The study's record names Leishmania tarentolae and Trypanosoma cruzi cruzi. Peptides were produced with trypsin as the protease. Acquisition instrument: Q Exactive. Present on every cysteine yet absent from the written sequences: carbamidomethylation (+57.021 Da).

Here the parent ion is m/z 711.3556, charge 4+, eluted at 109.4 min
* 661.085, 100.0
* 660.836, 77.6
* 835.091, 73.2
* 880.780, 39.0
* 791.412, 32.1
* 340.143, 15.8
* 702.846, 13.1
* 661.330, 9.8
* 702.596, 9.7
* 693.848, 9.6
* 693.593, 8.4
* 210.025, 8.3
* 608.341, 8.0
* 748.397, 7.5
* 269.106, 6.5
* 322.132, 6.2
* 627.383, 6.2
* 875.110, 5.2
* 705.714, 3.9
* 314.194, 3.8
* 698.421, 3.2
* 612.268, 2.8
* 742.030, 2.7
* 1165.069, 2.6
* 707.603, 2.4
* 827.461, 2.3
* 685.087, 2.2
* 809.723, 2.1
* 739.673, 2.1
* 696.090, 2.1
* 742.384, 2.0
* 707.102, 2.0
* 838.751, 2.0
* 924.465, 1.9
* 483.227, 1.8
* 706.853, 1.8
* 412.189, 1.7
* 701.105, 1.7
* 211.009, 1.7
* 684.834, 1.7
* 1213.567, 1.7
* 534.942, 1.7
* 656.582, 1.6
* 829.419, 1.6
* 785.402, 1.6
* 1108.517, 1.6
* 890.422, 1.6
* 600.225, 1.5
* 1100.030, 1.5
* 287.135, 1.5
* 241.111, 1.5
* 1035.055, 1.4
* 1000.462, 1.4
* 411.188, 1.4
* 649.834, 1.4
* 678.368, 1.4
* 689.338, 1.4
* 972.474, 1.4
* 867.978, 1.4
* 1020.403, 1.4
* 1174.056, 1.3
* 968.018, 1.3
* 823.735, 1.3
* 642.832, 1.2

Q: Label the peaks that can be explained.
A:
mz,ion
241.11,MH-28 internal
269.11,MH internal
287.14,y2-17
314.19,y5(2+)
322.13,b3-18
340.14,b3
600.23,b5
608.34,y15(3+)
627.38,y5
660.84,y21(4+)
661.09,y21(4+) isotope
661.33,y21(4+) 2nd isotope
693.59,y22(4+)
693.85,y22(4+) isotope
698.42,y6
705.71,y17(3+)
706.85,parent-18(4+)
707.10,parent-17(4+)
748.40,y18(3+)
791.41,y19(3+)
827.46,y7
835.09,y20(3+)
867.98,y14-17(2+)
880.78,y21(3+)
924.47,y22(3+)
968.02,y16-17(2+)
1020.40,b8
1108.52,b18(2+)
1213.57,b20(2+)

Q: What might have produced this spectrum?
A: AMHMEQYEALRQRELEEAPLIER (99%)